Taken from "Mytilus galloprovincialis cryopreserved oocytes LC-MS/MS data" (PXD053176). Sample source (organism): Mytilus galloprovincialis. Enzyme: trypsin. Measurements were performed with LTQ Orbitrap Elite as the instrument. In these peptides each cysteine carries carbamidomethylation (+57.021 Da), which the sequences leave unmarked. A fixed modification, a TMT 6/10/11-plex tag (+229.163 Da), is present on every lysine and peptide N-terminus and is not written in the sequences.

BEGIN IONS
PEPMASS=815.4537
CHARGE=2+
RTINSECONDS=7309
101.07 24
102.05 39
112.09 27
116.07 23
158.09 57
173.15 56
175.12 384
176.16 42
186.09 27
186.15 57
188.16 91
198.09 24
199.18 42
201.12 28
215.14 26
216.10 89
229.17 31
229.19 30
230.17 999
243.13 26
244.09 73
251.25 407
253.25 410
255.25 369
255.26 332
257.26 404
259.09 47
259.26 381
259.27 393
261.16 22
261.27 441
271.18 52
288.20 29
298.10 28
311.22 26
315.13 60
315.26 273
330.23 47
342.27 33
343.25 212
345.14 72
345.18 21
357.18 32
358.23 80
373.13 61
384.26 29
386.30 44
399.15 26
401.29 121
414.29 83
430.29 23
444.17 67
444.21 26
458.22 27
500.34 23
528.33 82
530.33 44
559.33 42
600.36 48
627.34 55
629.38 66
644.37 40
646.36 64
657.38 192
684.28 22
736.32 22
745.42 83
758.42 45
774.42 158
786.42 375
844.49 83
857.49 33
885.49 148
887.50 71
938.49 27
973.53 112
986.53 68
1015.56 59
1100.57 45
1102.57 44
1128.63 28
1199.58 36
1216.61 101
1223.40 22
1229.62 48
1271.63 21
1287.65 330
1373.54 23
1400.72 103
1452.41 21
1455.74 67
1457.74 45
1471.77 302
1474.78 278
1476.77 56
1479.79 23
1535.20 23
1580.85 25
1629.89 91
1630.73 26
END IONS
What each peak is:
y1 175.12
y2 288.20
y3 401.29
y4 530.33
y5 644.37
y6 745.42
y7 844.49
y8 973.53
y9 1102.57
y10 1216.61
y11 1287.65
b1 343.25
b2 414.29
b3 528.33
b4 657.38
b5 786.42
b6 885.49
b7 986.53
b8 1100.57
b9 1229.62
y1-NH3 158.09
y2-NH3 271.18
y3-NH3 384.26
y5-NH3 627.34
a1 315.26
a2 386.30
a3 500.34
a4 629.38
a5 758.42
a6 857.49
ANE internal 315.13
TNE internal 345.14
NEL internal 357.18
NEE internal 373.13
ANEE internal 444.17
EVTN internal 444.21
TNEL internal 458.22
immonium E 102.05
immonium R-NH3 112.09
tag ion 230.17
Candidate: IANEEVTNELLR
Est. probability: 0.99
Also possible: none in contention
Modifications: only the fixed ones | Matched intensity: 44% | Protein: TOM1-like protein 2 (MGAL_10B092367A, A0A8B6GRI0) | Location: 173-184 | Species: Mytilus galloprovincialis | Measured neutral mass: 1628.893 Da | Order not shown by the fragments: none